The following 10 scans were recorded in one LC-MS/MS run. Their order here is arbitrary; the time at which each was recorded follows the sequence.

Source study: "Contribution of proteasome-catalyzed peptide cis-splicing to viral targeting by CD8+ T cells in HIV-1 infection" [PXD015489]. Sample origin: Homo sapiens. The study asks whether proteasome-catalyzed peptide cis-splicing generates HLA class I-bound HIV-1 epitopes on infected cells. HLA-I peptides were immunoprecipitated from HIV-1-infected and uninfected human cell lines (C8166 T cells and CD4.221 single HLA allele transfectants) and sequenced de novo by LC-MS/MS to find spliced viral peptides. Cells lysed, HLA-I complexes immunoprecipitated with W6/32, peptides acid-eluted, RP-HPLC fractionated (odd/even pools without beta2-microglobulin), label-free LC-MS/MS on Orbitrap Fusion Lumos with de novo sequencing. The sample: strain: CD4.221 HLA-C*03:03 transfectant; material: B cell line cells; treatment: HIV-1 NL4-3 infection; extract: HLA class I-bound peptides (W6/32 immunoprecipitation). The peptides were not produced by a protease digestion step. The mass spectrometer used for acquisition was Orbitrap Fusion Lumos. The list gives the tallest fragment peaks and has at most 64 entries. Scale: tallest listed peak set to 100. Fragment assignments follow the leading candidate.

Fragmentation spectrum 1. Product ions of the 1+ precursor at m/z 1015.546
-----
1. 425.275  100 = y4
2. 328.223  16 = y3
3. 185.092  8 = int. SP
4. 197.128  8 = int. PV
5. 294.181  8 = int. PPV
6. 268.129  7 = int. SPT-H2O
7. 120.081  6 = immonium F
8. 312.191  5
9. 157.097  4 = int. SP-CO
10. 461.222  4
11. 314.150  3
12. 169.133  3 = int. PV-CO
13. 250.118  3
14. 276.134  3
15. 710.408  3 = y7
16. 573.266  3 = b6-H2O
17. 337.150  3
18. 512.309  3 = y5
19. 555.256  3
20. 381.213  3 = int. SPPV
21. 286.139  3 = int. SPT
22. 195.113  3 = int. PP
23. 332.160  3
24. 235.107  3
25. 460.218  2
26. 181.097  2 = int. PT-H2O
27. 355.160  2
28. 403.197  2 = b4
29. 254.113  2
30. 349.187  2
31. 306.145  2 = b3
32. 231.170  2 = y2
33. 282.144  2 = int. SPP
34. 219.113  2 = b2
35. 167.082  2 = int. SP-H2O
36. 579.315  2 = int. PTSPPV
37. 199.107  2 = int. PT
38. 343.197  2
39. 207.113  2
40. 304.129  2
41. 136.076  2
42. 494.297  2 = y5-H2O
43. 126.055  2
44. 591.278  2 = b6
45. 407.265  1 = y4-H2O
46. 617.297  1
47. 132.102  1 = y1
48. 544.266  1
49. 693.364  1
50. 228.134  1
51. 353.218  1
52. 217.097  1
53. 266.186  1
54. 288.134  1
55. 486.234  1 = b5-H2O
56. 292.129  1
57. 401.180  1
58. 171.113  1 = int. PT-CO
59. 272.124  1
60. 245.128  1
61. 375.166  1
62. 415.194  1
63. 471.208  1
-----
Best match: FASPTSPPVL
Estimated confidence: 99%
Alternatives: none found
RT: 82.9 min

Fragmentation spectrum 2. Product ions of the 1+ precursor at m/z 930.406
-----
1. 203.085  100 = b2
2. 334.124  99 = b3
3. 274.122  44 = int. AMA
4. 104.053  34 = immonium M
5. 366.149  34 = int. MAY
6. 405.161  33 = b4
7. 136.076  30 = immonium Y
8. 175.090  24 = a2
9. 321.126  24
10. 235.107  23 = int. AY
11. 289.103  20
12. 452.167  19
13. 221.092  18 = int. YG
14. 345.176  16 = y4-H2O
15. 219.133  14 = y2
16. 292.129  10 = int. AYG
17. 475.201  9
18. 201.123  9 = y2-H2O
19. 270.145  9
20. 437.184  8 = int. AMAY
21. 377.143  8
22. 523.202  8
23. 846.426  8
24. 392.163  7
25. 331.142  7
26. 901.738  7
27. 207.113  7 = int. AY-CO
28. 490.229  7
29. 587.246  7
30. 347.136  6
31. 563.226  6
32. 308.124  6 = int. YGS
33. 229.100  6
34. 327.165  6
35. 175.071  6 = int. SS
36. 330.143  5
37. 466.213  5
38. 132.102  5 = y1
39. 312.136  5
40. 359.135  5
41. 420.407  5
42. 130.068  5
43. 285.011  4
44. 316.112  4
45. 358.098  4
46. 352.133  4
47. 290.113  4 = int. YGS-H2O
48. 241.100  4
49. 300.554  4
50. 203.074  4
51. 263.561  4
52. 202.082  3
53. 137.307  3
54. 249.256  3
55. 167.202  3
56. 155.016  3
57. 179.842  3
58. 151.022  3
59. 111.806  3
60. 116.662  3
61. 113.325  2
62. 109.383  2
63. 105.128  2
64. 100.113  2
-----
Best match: MAMAYGSSL
Estimated confidence: 98%
Alternatives: none found
RT: 80.2 min

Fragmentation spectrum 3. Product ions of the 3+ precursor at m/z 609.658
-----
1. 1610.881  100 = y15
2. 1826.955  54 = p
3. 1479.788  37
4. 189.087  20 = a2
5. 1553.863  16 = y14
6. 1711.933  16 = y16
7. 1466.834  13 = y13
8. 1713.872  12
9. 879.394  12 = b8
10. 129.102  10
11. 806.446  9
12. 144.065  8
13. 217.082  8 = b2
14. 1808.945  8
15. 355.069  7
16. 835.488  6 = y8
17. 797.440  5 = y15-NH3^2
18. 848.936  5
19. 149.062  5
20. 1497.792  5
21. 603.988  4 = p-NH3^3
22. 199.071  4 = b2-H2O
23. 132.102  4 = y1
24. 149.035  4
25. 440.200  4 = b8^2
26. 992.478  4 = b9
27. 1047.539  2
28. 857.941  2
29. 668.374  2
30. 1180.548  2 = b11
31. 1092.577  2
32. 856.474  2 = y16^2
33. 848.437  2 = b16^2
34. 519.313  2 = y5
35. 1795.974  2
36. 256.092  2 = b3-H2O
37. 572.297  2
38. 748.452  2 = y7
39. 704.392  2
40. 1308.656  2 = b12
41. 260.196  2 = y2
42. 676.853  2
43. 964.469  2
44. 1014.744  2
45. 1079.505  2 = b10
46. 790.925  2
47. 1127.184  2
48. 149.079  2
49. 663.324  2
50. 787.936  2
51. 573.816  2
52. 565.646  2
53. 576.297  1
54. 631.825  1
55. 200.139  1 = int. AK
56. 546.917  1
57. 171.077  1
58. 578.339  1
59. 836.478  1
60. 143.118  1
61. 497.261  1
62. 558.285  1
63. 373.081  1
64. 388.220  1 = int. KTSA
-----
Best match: DTGSYRAQISTKTSAKL
Estimated confidence: 99%
Alternatives: none found
RT: 46.7 min

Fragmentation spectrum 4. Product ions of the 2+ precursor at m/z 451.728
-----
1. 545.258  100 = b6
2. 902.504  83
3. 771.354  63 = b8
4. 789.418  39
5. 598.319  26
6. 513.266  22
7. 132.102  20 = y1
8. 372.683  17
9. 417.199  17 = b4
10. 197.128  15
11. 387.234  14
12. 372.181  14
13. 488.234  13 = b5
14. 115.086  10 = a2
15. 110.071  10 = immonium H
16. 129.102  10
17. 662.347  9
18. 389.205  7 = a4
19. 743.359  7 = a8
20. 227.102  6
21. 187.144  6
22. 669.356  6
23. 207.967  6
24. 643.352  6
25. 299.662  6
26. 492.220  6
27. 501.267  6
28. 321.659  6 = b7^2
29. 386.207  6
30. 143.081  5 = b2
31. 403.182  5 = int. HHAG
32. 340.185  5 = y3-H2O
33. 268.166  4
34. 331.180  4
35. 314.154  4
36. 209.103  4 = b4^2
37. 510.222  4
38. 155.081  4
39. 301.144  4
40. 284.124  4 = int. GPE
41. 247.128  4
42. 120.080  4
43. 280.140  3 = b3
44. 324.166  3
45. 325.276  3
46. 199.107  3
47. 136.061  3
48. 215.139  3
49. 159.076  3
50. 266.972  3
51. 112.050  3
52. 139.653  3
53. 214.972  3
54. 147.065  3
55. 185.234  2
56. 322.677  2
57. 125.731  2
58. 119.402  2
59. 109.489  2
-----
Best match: AAHHAGPEL
Estimated confidence: 99%
Alternatives: none found
RT: 29.3 min

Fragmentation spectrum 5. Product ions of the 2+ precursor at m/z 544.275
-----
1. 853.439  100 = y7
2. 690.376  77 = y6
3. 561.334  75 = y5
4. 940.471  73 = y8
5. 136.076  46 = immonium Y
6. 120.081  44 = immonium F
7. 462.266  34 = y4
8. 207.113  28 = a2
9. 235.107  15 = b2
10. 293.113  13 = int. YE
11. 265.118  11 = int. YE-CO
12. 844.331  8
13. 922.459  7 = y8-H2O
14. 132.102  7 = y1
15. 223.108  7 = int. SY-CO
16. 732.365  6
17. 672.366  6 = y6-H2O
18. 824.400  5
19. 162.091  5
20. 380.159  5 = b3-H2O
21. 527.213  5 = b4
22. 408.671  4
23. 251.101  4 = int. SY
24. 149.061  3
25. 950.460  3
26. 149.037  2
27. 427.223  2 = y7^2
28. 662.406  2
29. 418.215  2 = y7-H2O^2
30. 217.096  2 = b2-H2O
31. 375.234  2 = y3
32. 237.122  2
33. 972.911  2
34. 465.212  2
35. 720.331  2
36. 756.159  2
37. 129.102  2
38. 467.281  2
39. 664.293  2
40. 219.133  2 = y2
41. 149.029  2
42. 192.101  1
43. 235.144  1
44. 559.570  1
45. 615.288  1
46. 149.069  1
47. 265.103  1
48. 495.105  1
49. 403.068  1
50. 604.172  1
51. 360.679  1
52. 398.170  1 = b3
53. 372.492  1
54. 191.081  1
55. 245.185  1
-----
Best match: FSYEVSRSL
Estimated confidence: 99%
Alternatives: none found
RT: 67.8 min

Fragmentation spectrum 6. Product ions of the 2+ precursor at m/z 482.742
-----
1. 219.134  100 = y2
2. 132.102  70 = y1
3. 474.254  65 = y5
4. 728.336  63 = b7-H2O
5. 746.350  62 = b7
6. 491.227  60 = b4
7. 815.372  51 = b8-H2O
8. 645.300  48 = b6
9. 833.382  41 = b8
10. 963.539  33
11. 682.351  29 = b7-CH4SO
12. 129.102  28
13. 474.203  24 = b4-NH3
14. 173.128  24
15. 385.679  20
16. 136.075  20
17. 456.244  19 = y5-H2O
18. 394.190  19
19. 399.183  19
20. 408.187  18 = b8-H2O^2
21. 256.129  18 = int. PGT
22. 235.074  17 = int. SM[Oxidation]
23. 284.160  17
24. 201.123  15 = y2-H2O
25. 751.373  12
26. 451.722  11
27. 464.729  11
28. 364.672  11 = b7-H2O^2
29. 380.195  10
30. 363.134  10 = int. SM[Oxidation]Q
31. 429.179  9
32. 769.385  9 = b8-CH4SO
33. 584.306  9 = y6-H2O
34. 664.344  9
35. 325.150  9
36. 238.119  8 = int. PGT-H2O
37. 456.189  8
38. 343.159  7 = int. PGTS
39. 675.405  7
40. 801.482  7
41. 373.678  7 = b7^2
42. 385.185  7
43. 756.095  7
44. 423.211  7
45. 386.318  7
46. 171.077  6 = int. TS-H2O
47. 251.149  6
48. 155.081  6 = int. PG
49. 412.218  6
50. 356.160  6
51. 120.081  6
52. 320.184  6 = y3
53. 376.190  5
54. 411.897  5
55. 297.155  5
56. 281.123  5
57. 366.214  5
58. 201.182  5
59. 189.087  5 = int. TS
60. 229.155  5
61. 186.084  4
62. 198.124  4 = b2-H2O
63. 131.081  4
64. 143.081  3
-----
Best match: KSM[Oxidation]QPGTSL
Estimated confidence: 98%
Alternatives: none found
RT: 30.1 min

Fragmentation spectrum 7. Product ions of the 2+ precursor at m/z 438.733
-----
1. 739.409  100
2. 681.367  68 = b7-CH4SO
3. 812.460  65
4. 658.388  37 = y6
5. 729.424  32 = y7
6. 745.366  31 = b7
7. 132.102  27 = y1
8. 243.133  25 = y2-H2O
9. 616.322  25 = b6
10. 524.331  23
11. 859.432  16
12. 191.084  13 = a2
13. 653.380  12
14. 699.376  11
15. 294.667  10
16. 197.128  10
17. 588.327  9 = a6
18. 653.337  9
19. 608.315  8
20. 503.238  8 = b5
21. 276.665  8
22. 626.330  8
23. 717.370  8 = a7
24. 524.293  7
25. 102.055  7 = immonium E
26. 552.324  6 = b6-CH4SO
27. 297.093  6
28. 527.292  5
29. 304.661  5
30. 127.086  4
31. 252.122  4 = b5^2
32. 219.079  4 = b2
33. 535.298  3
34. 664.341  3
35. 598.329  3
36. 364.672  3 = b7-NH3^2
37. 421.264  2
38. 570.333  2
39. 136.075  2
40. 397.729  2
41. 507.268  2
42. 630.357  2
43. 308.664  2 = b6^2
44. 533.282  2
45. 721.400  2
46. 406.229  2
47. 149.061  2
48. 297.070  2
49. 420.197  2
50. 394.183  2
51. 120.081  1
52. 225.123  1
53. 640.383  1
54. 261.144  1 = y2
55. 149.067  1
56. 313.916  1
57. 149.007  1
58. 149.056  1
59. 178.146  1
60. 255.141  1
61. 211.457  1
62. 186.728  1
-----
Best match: M[Oxidation]AGRALEL
Estimated confidence: 98%
Alternatives: none found
RT: 51.4 min

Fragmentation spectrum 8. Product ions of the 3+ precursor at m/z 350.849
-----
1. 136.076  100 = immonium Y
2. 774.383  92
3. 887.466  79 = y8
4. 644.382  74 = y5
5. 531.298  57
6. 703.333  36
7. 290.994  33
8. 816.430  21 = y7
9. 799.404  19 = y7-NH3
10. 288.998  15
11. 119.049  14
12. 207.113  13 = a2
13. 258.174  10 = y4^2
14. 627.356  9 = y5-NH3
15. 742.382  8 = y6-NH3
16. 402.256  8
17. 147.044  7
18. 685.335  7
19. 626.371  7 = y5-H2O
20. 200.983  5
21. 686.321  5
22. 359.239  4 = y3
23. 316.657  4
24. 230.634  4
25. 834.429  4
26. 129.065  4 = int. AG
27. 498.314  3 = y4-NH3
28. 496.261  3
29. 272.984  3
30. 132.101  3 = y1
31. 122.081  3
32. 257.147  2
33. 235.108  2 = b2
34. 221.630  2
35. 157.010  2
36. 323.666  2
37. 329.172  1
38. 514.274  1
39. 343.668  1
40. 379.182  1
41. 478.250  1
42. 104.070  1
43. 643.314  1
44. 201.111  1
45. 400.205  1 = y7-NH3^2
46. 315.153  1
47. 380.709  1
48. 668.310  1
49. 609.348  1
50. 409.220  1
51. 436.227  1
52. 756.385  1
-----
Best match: YAGDERRAL
Estimated confidence: 99%
Alternatives: none found
RT: 31.0 min

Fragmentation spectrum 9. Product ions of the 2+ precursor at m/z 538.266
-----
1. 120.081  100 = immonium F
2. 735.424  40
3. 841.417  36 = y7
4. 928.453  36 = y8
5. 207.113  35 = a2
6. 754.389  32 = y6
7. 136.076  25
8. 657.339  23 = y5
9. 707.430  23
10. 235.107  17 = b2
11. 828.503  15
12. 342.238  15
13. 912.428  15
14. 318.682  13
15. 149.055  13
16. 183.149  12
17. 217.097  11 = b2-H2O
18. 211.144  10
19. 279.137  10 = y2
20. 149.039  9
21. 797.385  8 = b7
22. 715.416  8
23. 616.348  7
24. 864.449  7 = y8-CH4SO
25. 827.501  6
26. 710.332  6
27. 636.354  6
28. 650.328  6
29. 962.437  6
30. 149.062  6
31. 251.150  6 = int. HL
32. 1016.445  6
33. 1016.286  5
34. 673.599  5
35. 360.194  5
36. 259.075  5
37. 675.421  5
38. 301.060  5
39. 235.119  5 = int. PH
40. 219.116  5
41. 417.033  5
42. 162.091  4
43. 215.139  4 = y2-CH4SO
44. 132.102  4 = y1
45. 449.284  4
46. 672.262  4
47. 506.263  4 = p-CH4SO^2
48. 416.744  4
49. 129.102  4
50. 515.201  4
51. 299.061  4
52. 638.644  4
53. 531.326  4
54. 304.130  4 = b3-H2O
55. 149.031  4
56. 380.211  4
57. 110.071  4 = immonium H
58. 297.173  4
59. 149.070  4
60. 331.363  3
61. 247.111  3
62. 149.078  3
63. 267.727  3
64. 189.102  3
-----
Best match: FSSPHLQM[Oxidation]L
Estimated confidence: 99%
Alternatives: none found
RT: 66.5 min

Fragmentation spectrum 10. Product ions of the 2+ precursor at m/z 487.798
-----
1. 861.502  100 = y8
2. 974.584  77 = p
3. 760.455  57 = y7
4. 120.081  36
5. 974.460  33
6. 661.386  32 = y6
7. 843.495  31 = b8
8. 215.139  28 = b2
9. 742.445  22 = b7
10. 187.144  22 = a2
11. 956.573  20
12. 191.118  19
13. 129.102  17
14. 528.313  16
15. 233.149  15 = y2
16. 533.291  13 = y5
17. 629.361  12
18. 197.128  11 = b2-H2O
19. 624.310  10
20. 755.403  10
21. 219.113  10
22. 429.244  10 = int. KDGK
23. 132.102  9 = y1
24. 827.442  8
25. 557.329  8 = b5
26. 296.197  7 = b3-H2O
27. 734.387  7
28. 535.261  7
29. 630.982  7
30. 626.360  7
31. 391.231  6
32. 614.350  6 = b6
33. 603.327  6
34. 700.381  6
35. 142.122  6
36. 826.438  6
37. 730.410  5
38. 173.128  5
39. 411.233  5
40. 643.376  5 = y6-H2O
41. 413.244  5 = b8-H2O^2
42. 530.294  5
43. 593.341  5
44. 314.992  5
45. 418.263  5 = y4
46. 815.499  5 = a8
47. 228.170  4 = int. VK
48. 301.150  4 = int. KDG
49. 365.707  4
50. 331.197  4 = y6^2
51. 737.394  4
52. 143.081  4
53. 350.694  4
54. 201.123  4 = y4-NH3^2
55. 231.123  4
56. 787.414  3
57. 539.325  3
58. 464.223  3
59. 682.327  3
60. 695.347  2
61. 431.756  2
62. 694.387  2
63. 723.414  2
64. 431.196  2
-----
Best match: ITVKDGKTL
Estimated confidence: 99%
Alternatives: none found
RT: 32.7 min